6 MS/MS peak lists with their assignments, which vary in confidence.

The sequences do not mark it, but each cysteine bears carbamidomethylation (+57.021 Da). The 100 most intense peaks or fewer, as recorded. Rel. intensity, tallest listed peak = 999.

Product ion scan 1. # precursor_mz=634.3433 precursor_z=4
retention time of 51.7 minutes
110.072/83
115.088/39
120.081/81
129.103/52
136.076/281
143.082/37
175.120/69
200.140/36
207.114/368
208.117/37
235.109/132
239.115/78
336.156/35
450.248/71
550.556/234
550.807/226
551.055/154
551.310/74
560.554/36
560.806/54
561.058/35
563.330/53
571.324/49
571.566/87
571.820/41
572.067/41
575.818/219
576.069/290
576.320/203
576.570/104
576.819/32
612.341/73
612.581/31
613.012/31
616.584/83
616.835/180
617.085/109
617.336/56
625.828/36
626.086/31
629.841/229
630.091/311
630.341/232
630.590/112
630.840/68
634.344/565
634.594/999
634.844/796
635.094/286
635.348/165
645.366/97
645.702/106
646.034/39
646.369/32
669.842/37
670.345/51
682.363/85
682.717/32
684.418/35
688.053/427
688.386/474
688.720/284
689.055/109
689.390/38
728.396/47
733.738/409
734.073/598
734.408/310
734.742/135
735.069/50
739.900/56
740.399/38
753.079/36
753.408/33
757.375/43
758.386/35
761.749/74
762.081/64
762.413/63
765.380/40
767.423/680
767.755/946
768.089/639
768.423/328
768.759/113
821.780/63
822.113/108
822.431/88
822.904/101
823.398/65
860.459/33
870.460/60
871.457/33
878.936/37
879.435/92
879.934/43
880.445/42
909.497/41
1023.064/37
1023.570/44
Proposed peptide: AYTHQVVTRWYRAPELLFGAR [firm]
PTMs: none | Matched intensity: 85% | Bond coverage: 10 of 20
Marked peaks: 110.072 = imm. H; 120.081 = imm. F; 136.076 = imm. Y; 175.120 = y1; 207.114 = a2; 208.117 = a2+i; 235.109 = b2; 239.115 = internal TH; 336.156 = b3; 450.248 = y4; 550.556 = y18^4; 550.807 = y18^4+i; 551.055 = y18^4+2i; 551.310 = y18^4+3i; 563.330 = y5; 575.818 = y19^4; 576.069 = y19^4+i; 576.320 = y19^4+2i; 576.570 = y19^4+3i; 612.341 = y15^3; 616.584 = y20^4; 616.835 = y20^4+i; 617.085 = y20^4+2i; 617.336 = y20^4+3i; 629.841 = prec-H2O^4; 630.091 = prec-NH3^4; 630.341 = prec-NH3^4+i; 630.590 = prec-NH3^4+2i; 630.840 = prec-NH3^4+3i; 634.344 = prec^4; 634.594 = prec^4+i; 634.844 = prec^4+2i; 635.094 = prec^4+3i; 645.366 = y16^3; 645.702 = y16^3+i; 646.034 = y16^3+2i; 646.369 = y16^3+3i; 688.053 = y17^3; 688.386 = y17^3+i; 688.720 = y17^3+2i; 689.055 = y17^3+3i; 733.738 = y18^3; 734.073 = y18^3+i; 734.408 = y18^3+2i; 734.742 = y18^3+3i; 739.900 = y12^2; 740.399 = y12^2+i; 767.423 = y19^3; 767.755 = y19^3+i; 768.089 = y19^3+2i; 768.423 = y19^3+3i; 821.780 = y20^3; 822.113 = y20^3+i; 909.497 = y15-NH3^2; 1023.064 = y17-NH3^2; 1023.570 = y17-NH3^2+i

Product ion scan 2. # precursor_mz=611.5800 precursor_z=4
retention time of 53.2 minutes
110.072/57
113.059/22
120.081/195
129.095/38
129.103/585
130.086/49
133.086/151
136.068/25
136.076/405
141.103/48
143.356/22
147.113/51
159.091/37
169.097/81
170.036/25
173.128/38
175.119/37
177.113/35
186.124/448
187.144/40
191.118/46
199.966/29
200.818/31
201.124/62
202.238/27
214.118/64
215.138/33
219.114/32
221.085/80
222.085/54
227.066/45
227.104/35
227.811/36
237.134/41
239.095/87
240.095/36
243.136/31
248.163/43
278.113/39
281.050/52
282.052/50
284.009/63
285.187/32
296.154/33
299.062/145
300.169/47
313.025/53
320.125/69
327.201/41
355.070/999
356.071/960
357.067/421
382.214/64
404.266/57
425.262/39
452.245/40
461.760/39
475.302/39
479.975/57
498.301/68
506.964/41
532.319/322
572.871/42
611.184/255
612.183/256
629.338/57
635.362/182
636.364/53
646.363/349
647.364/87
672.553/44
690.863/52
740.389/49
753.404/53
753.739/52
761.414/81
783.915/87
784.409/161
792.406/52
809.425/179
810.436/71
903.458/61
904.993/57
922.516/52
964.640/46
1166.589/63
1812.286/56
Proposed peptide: GKNVVHQ(deam)LSVTLEDLYNGATRK [tentative]; else GKNVVHQLSVTLEDLYNGATRK isolated at M+1 [speculative]
The 1 Da shift has two readings: isotope or deamidation.
Marked peaks for the leading candidate: 110.072 = imm. H; 129.103 = y1-H2O; 130.086 = y1-NH3; 136.076 = imm. Y; 147.113 = y1; 169.097 = b2-NH3; 186.124 = b2; 191.118 = b4-H2O^2; 300.169 = b3; 382.214 = b4-NH3; 404.266 = y3; 461.760 = y8^2; 475.302 = y4; 498.301 = b5; 532.319 = y5; 629.338 = y6-NH3; 635.362 = b6; 636.364 = b6+i; 646.363 = y6; 647.364 = y6+i; 690.863 = y12^2; 740.389 = y13^2; 753.404 = y20^3; 753.739 = y20^3+i; 761.414 = b14^2; 783.915 = y14^2; 792.406 = y7-NH3; 809.425 = y7; 904.993 = y16^2; 922.516 = y8; 1166.589 = y10

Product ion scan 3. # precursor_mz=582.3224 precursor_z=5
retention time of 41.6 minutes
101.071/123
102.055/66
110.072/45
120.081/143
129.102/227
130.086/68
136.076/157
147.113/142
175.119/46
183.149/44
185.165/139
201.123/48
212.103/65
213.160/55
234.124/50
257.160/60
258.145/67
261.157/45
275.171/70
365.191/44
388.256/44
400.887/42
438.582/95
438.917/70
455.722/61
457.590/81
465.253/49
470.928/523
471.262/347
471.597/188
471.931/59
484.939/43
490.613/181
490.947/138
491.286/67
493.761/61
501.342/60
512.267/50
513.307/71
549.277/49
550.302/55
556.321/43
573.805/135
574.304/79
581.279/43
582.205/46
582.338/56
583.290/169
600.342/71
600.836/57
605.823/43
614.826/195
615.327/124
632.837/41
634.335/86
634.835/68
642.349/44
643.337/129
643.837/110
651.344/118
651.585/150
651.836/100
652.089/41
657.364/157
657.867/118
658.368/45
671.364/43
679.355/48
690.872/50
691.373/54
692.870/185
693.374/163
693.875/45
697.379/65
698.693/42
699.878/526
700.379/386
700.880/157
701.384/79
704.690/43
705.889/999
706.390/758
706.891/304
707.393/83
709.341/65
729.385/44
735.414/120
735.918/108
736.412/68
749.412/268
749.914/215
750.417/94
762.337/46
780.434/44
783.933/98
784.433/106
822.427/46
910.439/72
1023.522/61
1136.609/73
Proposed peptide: RPGRFDKEIEIGVPNAQDRLDILQK [firm]
PTMs: none | Matched intensity: 65% | Bond coverage: 13 of 24
Marked peaks: 101.071 = imm. Q; 102.055 = imm. E; 120.081 = imm. F; 129.102 = y1-H2O; 130.086 = y1-NH3; 147.113 = y1; 212.103 = internal PN; 257.160 = y2-H2O; 258.145 = y2-NH3; 275.171 = y2; 365.191 = b6^2; 388.256 = y3; 438.582 = y11^3; 438.917 = y11^3+i; 470.928 = y12^3; 471.262 = y12^3+i; 471.597 = y12^3+2i; 471.931 = y12^3+3i; 493.761 = b8^2; 501.342 = y4; 550.302 = b9^2; 600.342 = y10^2; 605.823 = b10-H2O^2; 614.826 = b10^2; 615.327 = b10^2+i; 657.364 = y11^2; 657.867 = y11^2+i; 658.368 = y11^2+2i; 671.364 = b11^2; 690.872 = b12-H2O^2; 691.373 = b12-NH3^2; 697.379 = y12-NH3^2; 699.878 = b12^2; 700.379 = b12^2+i; 700.880 = b12^2+2i; 701.384 = a6; 705.889 = y12^2; 706.390 = y12^2+i; 706.891 = y12^2+2i; 707.393 = y12^2+3i; 729.385 = b6; 749.412 = b13^2; 749.914 = b13^2+i; 750.417 = b13^2+2i; 783.933 = y14^2; 784.433 = y14^2+i

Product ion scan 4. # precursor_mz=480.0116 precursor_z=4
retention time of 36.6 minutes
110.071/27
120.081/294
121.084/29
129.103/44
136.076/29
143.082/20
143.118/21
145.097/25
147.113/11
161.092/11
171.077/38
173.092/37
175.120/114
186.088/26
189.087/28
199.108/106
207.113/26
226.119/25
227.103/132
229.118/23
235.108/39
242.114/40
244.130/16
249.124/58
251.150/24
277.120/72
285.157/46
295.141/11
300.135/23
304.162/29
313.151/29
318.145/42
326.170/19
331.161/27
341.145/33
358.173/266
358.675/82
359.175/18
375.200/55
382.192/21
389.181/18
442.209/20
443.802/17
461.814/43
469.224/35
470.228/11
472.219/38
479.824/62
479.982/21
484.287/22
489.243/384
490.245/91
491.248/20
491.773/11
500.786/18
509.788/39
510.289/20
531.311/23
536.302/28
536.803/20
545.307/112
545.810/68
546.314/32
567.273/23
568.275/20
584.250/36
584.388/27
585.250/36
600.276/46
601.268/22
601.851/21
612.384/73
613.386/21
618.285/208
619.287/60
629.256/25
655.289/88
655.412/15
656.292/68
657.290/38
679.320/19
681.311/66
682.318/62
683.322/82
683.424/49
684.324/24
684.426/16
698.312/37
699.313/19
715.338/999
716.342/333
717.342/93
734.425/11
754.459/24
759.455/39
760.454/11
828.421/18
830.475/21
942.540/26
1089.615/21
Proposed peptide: KKANGIFSTAALPENAER [firm]
PTMs: none | Matched intensity: 75% | Bond coverage: 11 of 17
Marked peaks: 120.081 = imm. F; 121.084 = imm. F+i; 129.103 = b2^2; 143.082 = internal AA; 145.097 = internal TA-CO; 161.092 = internal ST-CO; 171.077 = internal ST-H2O; 173.092 = internal TA; 175.120 = y1; 186.088 = internal AN; 189.087 = internal ST; 199.108 = internal PE-CO; 207.113 = internal FS-CO; 226.119 = internal TAA-H2O; 227.103 = internal PE; 235.108 = internal FS; 244.130 = internal TAA; 285.157 = internal NGI; 304.162 = y2; 331.161 = internal STAA; 341.145 = internal PEN; 358.173 = y6^2; 358.675 = y6^2+i; 359.175 = y6^2+2i; 375.200 = y3; 472.219 = y4-NH3; 489.243 = y4; 490.245 = y4+i; 491.248 = y4+2i; 500.786 = b10-H2O^2; 509.788 = b10^2; 510.289 = b10^2+i; 536.302 = b11-H2O^2; 536.803 = b11-H2O^2+i; 545.307 = b11^2; 545.810 = b11^2+i; 546.314 = b11^2+2i; 584.388 = a6; 600.276 = y5-H2O; 601.851 = b12^2; 612.384 = b6; 613.386 = b6+i; 618.285 = y5; 619.287 = y5+i; 698.312 = y6-NH3; 699.313 = y6-NH3+i; 715.338 = y6; 716.342 = y6+i; 717.342 = y6+2i; 759.455 = b7; 760.454 = b7+i; 828.421 = y7; 1089.615 = b11

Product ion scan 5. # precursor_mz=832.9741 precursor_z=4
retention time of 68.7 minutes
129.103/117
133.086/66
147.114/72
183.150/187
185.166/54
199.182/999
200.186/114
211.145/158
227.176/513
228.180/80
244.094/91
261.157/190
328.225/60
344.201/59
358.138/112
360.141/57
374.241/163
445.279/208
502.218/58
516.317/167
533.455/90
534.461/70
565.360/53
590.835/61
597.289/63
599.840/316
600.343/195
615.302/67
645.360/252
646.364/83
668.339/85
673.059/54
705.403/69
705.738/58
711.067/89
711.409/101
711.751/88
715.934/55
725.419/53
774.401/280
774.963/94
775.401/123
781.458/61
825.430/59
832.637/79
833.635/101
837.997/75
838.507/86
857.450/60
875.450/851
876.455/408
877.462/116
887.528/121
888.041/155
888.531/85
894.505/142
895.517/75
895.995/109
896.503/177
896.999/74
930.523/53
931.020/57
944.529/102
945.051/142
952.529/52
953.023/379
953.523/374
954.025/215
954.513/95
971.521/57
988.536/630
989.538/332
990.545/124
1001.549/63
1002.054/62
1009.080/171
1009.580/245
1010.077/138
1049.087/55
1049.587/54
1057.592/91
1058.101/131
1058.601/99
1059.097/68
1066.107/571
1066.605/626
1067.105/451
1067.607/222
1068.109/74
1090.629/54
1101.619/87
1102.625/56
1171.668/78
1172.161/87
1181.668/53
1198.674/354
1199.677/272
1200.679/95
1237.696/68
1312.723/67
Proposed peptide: IITTTNLHPVKIVMLVNENPLLTEEAALNK [firm]
PTMs: none | Matched intensity: 71% | Bond coverage: 17 of 29
Marked peaks: 129.103 = y1-H2O; 147.114 = y1; 183.150 = internal PL-CO; 199.182 = a2; 200.186 = a2+i; 211.145 = internal PL; 227.176 = b2; 228.180 = b2+i; 244.094 = internal NE; 261.157 = y2; 328.225 = b3; 344.201 = internal IVM; 358.138 = internal NEN; 360.141 = internal TEE; 374.241 = y3; 445.279 = y4; 516.317 = y5; 590.835 = y11-H2O^2; 599.840 = y11^2; 600.343 = y11^2+i; 645.360 = y6; 646.364 = y6+i; 673.059 = b18^3; 711.067 = b19^3; 774.401 = y7; 775.401 = y7+i; 781.458 = b14^2; 875.450 = y8; 876.455 = y8+i; 877.462 = y8+2i; 894.505 = b8; 988.536 = y9; 989.538 = y9+i; 990.545 = y9+2i; 1009.080 = b18^2; 1009.580 = b18^2+i; 1010.077 = b18^2+2i; 1057.592 = b19-NH3^2; 1058.101 = b19-NH3^2+i; 1058.601 = b19-NH3^2+2i; 1059.097 = b19-NH3^2+3i; 1066.107 = b19^2; 1066.605 = b19^2+i; 1067.105 = b19^2+2i; 1067.607 = b19^2+3i; 1090.629 = b10; 1101.619 = y10; 1102.625 = y10+i; 1198.674 = y11; 1199.677 = y11+i; 1200.679 = y11+2i; 1312.723 = y12

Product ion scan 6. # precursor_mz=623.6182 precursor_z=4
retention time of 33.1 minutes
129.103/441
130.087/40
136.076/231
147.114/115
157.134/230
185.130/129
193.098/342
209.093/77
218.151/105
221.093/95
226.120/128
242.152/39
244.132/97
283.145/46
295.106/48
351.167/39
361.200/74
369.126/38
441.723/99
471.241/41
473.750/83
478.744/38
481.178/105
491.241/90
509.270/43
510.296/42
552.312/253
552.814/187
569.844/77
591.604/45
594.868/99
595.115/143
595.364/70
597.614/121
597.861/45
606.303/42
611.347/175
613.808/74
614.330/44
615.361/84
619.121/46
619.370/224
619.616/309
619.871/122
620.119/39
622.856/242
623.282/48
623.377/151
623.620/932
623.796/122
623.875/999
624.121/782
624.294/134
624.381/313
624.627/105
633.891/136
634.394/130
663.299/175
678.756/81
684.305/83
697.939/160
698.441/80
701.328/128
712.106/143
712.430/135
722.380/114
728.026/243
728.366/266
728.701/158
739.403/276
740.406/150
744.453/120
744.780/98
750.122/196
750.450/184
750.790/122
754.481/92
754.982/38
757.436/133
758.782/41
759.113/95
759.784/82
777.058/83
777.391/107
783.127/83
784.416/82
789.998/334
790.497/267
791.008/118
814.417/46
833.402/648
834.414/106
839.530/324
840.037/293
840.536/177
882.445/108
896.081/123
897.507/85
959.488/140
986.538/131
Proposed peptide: DKNTNQIVAIKKIKLGHRSEAK [firm]
PTMs: none | Matched intensity: 52% | Bond coverage: 14 of 21
Marked peaks: 129.103 = y1-H2O; 130.087 = y1-NH3; 147.114 = y1; 218.151 = y2; 226.120 = b2-H2O; 244.132 = b2; 351.167 = b6^2; 569.844 = y10^2; 594.868 = y21^4; 595.115 = y21^4+i; 595.364 = y21^4+2i; 619.121 = prec-H2O^4; 619.370 = prec-NH3^4; 619.616 = prec-NH3^4+i; 619.871 = prec-NH3^4+2i; 620.119 = prec-NH3^4+3i; 623.620 = prec^4; 623.875 = prec^4+i; 624.121 = prec^4+2i; 633.891 = y11^2; 634.394 = y11^2+i; 684.305 = b6-NH3; 697.939 = y12^2; 698.441 = y12^2+i; 701.328 = b6; 712.106 = y19^3; 750.122 = y20^3; 750.450 = y20^3+i; 750.790 = y20^3+2i; 754.481 = y13^2; 754.982 = y13^2+i; 758.782 = b20^3; 759.113 = b20^3+i; 784.416 = y7; 789.998 = y14^2; 790.497 = y14^2+i; 814.417 = b7; 839.530 = y15^2; 840.037 = y15^2+i; 840.536 = y15^2+2i; 896.081 = y16^2; 897.507 = y8

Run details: Species sampled: Homo sapiens. Peptides were produced with trypsin as the protease. These are HCD spectra.